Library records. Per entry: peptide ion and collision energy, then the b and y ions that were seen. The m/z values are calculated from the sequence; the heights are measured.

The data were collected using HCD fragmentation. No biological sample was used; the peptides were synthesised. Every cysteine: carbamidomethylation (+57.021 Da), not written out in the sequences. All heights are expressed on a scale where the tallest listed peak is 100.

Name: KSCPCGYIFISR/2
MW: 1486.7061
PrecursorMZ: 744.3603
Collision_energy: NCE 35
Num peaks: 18
175.119 20 y1
216.134 5 b2
262.151 7 y2
375.235 6 y3
376.165 13 b3
508.255 2 y8++
522.303 18 y4
556.781 17 y9++
635.388 14 y5
636.797 8 y10++
798.451 8 y6
853.333 3 b7
855.472 27 y7
966.417 3 b8
1015.503 21 y8
1112.556 100 y9
1272.586 15 y10
1359.618 22 y11

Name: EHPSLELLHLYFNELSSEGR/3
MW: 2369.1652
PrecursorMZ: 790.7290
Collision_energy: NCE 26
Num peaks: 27
232.140 3 y2
267.109 80 b2
448.215 3 y4
528.777 10 b9++
535.247 7 y5
585.319 9 b10++
648.331 5 y6
666.851 5 b11++
726.349 5 y12++
740.385 2 b12++
777.374 4 y7
782.891 2 y13++
797.407 1 b13++
806.404 1 b7
839.433 2 y14++
861.928 2 b14++
891.417 7 y8
903.955 2 y15++
918.470 1 b15++
919.488 4 b8
960.497 2 y16++
1004.013 4 y17++
1038.485 10 y9
1052.539 100 y18++
1201.548 12 y10
1314.632 5 y11
1451.691 3 y12

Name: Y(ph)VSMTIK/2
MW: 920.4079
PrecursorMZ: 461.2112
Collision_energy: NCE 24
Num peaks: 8
147.113 9 y1
260.197 5 y2
343.105 10 b2
361.245 7 y3
430.137 5 b3
492.285 7 y4
579.317 100 y5
678.385 6 y6

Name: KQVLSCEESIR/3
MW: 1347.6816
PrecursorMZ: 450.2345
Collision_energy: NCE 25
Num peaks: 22
175.119 20 y1
188.121 1 y3++
235.160 5 b4++
252.642 1 y4++
257.161 4 b2
278.676 7 b5++
288.203 9 y2
317.164 2 y5++
356.229 25 b3
375.235 72 y3
397.179 20 y6++
423.213 1 b7++
440.695 9 y7++
469.313 46 b4
497.237 5 y8++
504.278 100 y4
556.345 32 b5
633.320 78 y5
716.376 21 b6
793.351 15 y6
845.419 12 b7
880.383 7 y7

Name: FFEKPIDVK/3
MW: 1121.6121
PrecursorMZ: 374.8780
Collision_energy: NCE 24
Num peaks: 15
147.113 28 y1
246.181 57 y2
286.176 9 y5++
295.144 9 b2
350.224 11 y6++
361.208 18 y3
414.745 13 y7++
424.187 2 b3
439.226 3 b7++
474.292 6 y4
488.279 100 y8++
571.345 100 y5
699.440 24 y6
828.483 6 y7
877.445 5 b7

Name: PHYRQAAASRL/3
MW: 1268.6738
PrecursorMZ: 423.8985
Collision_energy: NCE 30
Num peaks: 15
235.119 25 b2
277.645 3 b4++
341.675 4 b5++
375.235 4 y3
377.193 5 b6++
412.712 2 b7++
436.757 5 y8++
446.272 9 y4
448.230 1 b8++
517.309 9 y5
518.288 99 y9++
569.797 2 b10++
586.818 100 y10++
588.346 4 y6
716.405 5 y7

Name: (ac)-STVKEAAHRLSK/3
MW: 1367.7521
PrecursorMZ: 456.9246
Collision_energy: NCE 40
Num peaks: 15
147.113 49 y1
231.098 11 b2
234.145 28 y2
320.698 21 y5++
356.217 11 y6++
365.193 10 b7++
391.735 10 y7++
456.257 34 y8++
503.330 35 y4
520.304 65 y9++
587.304 14 b5
640.389 43 y5
711.426 39 y6
782.463 100 y7
911.506 86 y8

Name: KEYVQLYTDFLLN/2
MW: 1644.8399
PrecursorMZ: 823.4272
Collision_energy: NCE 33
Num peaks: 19
133.061 90 y1
246.145 100 y2
258.145 10 b2
359.229 6 y3
381.213 6 b6++
421.208 12 b3
462.745 9 b7++
513.269 9 b8++
520.277 23 b4
570.782 13 b9++
644.316 10 b10++
648.335 25 b5
700.858 2 b11++
761.419 50 b6
924.483 26 b7
1025.530 8 b8
1140.557 64 b9
1287.626 55 b10
1400.710 27 b11